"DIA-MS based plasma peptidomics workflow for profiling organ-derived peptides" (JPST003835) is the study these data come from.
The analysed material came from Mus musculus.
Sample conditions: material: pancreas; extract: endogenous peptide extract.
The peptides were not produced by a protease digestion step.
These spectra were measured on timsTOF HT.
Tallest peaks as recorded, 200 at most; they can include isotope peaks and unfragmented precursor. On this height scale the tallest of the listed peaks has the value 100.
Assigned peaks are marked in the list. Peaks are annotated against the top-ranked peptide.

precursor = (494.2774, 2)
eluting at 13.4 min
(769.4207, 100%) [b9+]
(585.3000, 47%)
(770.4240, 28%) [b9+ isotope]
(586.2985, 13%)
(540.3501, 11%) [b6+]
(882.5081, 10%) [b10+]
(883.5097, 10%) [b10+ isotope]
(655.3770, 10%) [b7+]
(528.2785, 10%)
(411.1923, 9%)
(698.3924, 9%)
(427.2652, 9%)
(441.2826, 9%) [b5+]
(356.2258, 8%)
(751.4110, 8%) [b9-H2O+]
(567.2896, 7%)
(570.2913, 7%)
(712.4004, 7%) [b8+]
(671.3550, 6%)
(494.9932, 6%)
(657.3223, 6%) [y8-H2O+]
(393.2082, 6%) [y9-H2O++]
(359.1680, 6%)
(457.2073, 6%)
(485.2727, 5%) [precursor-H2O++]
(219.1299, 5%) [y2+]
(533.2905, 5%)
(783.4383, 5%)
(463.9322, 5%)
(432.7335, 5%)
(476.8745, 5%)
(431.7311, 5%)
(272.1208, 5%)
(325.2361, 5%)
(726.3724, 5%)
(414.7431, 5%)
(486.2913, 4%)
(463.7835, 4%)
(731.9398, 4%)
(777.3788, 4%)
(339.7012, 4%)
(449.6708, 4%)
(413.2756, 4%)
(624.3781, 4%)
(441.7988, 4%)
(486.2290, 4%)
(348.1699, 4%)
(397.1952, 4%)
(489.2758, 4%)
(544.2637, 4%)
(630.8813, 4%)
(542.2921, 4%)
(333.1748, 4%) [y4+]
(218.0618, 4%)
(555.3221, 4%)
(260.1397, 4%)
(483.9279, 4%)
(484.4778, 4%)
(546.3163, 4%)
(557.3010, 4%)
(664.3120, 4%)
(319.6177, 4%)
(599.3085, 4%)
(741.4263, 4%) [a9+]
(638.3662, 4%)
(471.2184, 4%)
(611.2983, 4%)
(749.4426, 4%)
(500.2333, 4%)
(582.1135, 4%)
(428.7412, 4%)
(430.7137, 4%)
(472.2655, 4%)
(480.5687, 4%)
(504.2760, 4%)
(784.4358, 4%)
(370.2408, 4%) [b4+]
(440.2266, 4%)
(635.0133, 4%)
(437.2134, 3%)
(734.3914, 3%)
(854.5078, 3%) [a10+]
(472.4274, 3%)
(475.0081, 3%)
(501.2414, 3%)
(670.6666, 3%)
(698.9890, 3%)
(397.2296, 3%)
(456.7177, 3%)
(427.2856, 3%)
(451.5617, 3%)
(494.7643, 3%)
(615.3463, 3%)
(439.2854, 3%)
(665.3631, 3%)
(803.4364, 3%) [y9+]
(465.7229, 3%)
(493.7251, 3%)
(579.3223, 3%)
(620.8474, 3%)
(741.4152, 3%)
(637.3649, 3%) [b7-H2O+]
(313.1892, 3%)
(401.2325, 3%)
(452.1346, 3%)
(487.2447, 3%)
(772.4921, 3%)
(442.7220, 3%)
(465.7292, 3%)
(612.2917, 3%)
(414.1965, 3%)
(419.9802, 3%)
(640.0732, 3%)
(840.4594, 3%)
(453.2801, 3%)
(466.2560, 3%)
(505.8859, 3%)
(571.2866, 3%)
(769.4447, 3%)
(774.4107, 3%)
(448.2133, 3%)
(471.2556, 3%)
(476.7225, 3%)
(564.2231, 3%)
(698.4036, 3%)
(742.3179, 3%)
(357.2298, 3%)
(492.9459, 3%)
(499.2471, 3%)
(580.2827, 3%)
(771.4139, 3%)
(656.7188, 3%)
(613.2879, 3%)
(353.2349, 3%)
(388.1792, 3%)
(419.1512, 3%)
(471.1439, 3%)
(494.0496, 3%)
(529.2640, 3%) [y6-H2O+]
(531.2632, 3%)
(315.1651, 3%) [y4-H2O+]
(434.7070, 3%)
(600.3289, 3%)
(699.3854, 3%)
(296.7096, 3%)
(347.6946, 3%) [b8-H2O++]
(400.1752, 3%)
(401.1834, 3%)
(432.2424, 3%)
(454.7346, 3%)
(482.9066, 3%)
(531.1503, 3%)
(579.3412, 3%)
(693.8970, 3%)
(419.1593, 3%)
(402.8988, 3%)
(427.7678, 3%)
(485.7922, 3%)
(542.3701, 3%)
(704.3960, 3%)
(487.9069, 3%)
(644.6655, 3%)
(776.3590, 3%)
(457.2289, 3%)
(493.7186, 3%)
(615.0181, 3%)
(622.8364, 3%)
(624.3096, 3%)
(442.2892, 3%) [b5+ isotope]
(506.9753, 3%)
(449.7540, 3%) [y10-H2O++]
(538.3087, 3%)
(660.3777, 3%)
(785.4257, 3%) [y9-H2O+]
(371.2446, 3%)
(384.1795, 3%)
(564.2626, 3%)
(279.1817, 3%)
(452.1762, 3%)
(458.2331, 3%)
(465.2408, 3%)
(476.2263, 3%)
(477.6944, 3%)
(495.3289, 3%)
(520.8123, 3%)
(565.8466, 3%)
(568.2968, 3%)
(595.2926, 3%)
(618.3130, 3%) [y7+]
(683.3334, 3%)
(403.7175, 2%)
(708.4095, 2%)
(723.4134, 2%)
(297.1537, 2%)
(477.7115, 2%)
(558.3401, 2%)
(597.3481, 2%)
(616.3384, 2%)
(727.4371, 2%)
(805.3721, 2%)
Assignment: ALKGAVDGGLS, 99%
Modifications: none | Elemental formula: C42H74N12O15 | Theoretical neutral mass: 986.5397 Da | Intensity explained: 28% | Backbone bonds with an ion: 8 of 10 | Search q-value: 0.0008 | Source protein: Large ribosomal subunit protein uL18 (Rpl5, P47962) | Position in protein: 162-172 | Neutral mass: 986.540 Da